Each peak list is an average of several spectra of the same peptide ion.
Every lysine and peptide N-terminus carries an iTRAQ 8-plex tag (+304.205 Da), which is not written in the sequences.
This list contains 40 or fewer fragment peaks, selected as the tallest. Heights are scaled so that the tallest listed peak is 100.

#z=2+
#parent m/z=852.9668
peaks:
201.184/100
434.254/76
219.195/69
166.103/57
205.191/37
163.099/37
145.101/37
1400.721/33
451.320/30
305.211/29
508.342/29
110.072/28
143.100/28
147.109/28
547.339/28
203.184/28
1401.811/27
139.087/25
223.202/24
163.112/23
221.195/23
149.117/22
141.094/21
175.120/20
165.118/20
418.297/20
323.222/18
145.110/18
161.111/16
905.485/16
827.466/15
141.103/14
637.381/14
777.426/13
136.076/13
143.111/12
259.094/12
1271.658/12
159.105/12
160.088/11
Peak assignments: {"136.076": "Imm-Y", "305.211": "cleaved tag", "434.254": "b1", "451.320": "y1", "508.342": "y2", "547.339": "b2", "637.381": "y3", "777.426": "b4", "905.485": "b5"}
Ranking: {"EITEQYEGK": "almost certain"}
Modifications: only the fixed ones
Cleavages seen: 7 of 8
Residues the ladder does not order: T3-E4

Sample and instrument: Sample from Escherichia coli. Ion dissociation was performed by HCD.